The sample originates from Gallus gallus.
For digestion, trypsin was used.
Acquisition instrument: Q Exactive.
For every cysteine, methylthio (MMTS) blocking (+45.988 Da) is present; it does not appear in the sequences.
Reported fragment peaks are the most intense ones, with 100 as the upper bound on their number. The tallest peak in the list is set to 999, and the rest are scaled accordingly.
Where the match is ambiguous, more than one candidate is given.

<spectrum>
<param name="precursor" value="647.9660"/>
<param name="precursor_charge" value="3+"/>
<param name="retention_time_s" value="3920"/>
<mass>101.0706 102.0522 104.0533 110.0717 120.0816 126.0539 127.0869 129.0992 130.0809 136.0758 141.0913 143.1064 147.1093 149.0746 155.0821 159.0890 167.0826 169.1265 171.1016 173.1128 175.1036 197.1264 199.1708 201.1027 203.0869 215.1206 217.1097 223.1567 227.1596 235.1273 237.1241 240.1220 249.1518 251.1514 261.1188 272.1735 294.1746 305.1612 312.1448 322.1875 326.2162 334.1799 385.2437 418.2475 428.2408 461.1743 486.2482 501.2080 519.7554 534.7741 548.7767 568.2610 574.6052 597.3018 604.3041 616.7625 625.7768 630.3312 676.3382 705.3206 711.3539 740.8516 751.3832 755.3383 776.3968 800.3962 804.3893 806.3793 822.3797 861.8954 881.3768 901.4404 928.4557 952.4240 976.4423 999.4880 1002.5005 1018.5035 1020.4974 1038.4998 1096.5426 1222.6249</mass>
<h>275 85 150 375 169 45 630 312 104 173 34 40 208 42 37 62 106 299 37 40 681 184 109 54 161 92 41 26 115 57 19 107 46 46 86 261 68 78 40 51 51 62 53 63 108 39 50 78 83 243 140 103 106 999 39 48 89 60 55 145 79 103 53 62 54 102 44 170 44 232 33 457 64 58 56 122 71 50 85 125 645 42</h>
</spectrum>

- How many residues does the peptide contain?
  The peptide is 16 residues long.

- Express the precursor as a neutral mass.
  That works out to 1940.876 Da: (m/z − 1.00728) × 3.

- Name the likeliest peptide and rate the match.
  AMQMEEALHPVHYEEK
Match probability: 0.99

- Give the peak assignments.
  901.4404 [y7] | 110.0717 [immonium H] | 101.0706 [immonium Q] | 861.8954 [y14-NH3++] | 136.0758 [immonium Y] | 806.3793 [y13++] | 203.0869 [b2] | 104.0533 [immonium M] | 705.3206 [y5] | 1038.4998 [y8] | 568.2610 [y4] | 740.8516 [y12++] | 1020.4974 [y8-H2O] | 519.7554 [y8++] | 755.3383 [internal PVHYEE] | 676.3382 [y11++] | 322.1875 [internal ALH] | 804.3893 [y6] | 1222.6249 [y10]